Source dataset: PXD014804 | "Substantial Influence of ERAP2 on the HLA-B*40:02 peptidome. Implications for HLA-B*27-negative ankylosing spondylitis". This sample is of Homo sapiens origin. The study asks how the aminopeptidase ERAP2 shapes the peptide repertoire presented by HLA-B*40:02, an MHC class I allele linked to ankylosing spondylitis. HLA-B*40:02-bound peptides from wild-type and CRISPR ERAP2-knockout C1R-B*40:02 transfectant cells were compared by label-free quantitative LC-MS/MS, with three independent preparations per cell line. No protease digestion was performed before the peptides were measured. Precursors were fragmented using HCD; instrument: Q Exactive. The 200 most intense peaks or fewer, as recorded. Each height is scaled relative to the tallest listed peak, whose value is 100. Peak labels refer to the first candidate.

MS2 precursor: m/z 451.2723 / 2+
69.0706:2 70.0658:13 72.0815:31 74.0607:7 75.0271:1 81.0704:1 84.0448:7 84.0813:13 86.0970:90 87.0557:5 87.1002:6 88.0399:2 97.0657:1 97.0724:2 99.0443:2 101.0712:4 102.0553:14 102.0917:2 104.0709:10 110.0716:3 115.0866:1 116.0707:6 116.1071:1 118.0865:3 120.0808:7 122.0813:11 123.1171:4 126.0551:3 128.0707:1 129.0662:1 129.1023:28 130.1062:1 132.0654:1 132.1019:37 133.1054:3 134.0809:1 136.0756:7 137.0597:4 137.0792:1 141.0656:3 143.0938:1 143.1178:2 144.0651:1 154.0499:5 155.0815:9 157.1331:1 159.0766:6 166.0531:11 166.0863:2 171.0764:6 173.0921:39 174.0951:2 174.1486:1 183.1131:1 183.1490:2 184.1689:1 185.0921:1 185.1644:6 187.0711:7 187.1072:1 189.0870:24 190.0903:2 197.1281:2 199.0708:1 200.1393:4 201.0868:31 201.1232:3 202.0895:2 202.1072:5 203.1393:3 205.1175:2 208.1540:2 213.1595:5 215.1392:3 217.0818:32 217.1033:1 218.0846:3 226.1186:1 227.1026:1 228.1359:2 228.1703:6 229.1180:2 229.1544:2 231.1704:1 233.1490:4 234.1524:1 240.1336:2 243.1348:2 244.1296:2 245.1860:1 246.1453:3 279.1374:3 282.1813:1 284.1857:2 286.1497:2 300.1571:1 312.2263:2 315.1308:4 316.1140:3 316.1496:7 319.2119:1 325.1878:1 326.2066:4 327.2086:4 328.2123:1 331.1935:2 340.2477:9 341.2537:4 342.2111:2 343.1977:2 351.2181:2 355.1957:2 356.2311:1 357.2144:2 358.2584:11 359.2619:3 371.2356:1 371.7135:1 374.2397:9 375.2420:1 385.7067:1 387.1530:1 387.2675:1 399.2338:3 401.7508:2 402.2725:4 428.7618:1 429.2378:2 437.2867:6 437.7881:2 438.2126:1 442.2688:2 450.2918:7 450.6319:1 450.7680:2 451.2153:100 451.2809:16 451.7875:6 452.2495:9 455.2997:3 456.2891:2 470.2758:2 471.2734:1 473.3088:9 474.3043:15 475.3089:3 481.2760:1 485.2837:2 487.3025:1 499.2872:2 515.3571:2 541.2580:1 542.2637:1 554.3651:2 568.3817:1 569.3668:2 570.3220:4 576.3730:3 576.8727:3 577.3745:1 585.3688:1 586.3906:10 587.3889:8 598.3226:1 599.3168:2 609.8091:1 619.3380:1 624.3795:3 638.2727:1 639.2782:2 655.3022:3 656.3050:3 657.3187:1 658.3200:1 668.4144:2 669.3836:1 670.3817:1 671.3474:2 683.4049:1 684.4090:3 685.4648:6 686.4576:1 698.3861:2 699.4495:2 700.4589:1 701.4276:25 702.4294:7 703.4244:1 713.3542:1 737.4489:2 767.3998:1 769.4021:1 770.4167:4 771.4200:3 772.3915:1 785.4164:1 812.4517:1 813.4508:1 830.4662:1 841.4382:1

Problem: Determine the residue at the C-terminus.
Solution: Leucine or isoleucine, written L/I.

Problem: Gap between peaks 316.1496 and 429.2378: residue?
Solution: Taking the difference yields 113.0882, in agreement with leucine or isoleucine (L/I), residue mass 113.0841.

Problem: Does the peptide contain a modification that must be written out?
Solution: No, none.

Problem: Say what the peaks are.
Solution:
86.0970 immonium L/I
132.1019 y1
217.0818 b2
72.0815 immonium V
189.0870 a2
102.0553 immonium E
84.0813 immonium K-NH3
586.3906 y5
473.3088 y4
374.2397 y3
84.0448 immonium E-H2O
316.1496 b3
87.1002 immonium L/I isotope
685.4648 y6
87.0557 immonium N
341.2537 IVK internal
133.1054 y1 isotope
455.2997 y4-H2O
218.0846 b2 isotope
246.1453 y2
442.2688 p-H2O++
228.1359 y2-H2O
229.1180 y2-NH3
190.0903 a2 isotope
569.3668 y5-NH3
429.2378 b4
357.2144 y3-NH3
342.2111 VKN internal
312.2263 VIV internal
356.2311 y3-H2O
375.2420 y3 isotope
199.0708 b2-H2O

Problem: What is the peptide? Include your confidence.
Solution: SEVIVKNL
Reliability: secure, 99%